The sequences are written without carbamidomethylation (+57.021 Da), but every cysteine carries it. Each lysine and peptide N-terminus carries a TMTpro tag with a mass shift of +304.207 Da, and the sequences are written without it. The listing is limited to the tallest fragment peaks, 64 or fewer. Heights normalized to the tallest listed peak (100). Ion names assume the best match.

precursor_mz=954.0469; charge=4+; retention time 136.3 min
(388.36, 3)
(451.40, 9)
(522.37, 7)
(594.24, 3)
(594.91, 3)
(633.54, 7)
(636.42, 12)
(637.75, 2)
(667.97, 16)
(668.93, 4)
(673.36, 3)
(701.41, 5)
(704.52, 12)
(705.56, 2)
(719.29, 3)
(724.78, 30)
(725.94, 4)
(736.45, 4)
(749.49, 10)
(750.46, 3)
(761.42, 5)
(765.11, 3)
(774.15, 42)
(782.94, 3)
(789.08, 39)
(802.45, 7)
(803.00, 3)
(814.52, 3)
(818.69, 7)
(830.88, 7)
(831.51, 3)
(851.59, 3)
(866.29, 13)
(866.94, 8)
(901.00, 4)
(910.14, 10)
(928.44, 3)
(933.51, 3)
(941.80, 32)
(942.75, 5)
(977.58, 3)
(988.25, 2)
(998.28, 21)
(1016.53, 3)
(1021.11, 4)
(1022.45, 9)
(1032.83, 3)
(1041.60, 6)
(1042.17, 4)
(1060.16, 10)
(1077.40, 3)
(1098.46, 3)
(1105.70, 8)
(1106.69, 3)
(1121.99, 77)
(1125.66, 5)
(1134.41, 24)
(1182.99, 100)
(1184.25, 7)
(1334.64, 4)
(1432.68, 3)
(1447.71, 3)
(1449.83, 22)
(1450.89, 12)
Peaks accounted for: y1 451.40 | y2 522.37 | y3 636.42 | y4 749.49 | y6 977.58 | y10 1449.83 | y11^2+ 941.80 | y12^2+ 998.28 | y13^2+ 1041.60 | y14^2+ 1077.40 | y15^2+ 1105.70 | y16^2+ 1134.41 | b4 704.52 | b10 1334.64 | b11 1447.71 | b12^2+ 774.15 | b15^2+ 866.29 | b16^2+ 910.14 | b18^2+ 1182.99 | b16-H2O^2+ 901.00 | b10^2+ or y9-H2O^2+ 667.97 | b4 13C 705.56 | y4 13C 750.46 | y10 13C 1450.89
Best hit: LASQPDVDGFLVGGASLKPEFVDIINAK
ID confidence: 99%
Elemental formula: C156[13C]21H285N35[15N]6O50 | Calculated mass: 3812.1546 Da | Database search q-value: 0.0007 | Protein: Triosephosphate isomerase (Tpi1, P17751) | Protein positions: 221-248 | Species: Mus musculus | Measured neutral mass: 3812.158 Da | Specificity: one end was not made by the enzyme | Residues whose order the peaks leave open: L1-Q4, P5-F10, P19-V22, D23-I24

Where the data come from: Taxon: Mus musculus. Half retinas extracted in methanol:acetonitrile:water, protein pellets resolubilized, reduced, alkylated, trypsin digested, C18 cleaned, TMTpro 16-plex labelled with pooled carrier; nanoLC 180 min on Orbitrap Eclipse with FAIMS, SPS MS3 real-time search, positive mode. Experimental condition: material: retina; mixed conditions: nine mouse strains at 4, 12 and 18 months, both sexes, plus pooled carrier channel. Digestion was done with trypsin. MS instrument: Orbitrap Eclipse | fragmentation: CID. MS2 resolution: low (0.5 m/z tolerance).